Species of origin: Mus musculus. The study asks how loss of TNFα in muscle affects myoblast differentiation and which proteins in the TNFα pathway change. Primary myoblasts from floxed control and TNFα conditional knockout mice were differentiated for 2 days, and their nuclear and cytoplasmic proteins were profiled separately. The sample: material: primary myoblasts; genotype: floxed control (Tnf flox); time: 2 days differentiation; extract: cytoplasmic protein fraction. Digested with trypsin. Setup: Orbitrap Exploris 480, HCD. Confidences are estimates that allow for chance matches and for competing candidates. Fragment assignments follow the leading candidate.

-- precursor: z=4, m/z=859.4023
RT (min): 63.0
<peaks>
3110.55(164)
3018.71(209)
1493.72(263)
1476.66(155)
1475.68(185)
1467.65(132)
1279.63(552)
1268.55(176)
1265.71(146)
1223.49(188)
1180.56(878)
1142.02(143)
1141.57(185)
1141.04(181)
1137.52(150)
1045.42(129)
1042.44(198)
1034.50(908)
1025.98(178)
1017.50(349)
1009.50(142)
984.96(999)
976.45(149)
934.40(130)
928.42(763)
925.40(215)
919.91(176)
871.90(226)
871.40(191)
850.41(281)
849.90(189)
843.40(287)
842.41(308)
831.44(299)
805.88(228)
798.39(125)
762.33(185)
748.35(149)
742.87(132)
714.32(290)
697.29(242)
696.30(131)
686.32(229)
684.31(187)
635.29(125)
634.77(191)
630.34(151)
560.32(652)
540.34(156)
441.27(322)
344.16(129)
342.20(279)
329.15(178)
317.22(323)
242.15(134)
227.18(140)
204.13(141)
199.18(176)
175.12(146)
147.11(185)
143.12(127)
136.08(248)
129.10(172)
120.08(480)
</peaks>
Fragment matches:
* 984.96 = y17^2+
* 1034.50 = y18^2+
* 928.42 = y16^2+
* 136.08 = imm Y
* 805.88 = y14^2+
* 871.90 = y15^2+ 13C
* 925.40 = b8
* 871.40 = y15^2+
* 762.33 = b7
* 147.11 = y1
* 1141.04 = y20^2+
* 1025.98 = y18-17^2+
* 1268.55 = b11
* 919.91 = y16-17^2+
* 129.10 = y1-18
* 630.34 = y6
* 976.45 = y17-17^2+
* 748.35 = y13^2+
* 204.13 = y2
* 344.16 = internal-TQN
Top hit: GPSYEDLYTQNVVINMDDQDDVHRPSLEGK
Estimated confidence: fairly high, 90%
Chemical formula: C146H224N40O54S
Monoisotopic mass: 3433.5732 Da
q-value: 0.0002
Organism: Mus musculus
Observed mass: 3433.580 Da